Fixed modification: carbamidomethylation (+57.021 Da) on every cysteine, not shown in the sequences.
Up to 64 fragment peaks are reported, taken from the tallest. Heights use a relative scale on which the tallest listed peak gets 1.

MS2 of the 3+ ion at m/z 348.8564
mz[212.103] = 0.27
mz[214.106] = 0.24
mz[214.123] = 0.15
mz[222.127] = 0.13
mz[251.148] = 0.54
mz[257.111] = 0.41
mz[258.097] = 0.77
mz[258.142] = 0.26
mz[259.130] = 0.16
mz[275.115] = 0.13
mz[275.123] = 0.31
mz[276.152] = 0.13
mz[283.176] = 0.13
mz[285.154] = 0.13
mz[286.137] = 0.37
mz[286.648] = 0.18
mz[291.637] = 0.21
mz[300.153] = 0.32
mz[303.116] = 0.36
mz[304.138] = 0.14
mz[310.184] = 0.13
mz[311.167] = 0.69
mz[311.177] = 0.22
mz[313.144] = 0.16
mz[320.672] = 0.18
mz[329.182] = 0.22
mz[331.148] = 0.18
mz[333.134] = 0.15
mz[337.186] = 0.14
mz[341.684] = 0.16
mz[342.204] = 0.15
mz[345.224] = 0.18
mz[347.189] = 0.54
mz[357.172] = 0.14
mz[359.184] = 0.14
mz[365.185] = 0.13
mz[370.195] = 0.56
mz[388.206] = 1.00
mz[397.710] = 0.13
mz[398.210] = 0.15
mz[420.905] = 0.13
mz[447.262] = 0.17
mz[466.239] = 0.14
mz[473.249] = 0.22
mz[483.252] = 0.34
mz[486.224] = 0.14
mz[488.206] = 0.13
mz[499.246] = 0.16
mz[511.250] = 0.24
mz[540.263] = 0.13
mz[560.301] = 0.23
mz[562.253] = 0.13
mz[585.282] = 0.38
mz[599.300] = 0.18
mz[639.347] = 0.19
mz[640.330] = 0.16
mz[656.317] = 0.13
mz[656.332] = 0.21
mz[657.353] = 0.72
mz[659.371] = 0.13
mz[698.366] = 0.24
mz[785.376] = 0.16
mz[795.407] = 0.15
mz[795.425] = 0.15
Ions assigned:
mz,ion
388.21,b3+
657.35,y6+
311.17,int. PNV
370.20,b3-H2O+
251.15,b2+
347.19,y3+
300.15,b5++
258.14,y2-H2O+
698.37,b6+
511.25,int. PNVAE
560.30,y5+
329.18,y6++
291.64,b5-NH3++
639.35,y6-H2O+
599.30,b5+
320.67,y6-NH3++
640.33,y6-NH3+
259.13,y2-NH3+
466.24,y8++
285.15,int. NVA
276.15,y2+
397.71,y7++
Match: IHHPNVAEK 99%
Modified residues: none | Calculated monoisotopic mass: 1043.5512 Da | Error: -3.7 ppm | Matched intensity: 46% | Bond coverage: 7 of 8 | Peptide ends: one end was not made by the enzyme

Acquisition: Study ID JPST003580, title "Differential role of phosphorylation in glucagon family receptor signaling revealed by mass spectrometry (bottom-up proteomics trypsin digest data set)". Organism: Homo sapiens. Experimental condition: strain: FreeStyle 293-F; material: cells; treatment: glucagon (1-29); dose: 1 µM; time: 10 min. Peptides were generated by digestion with trypsin.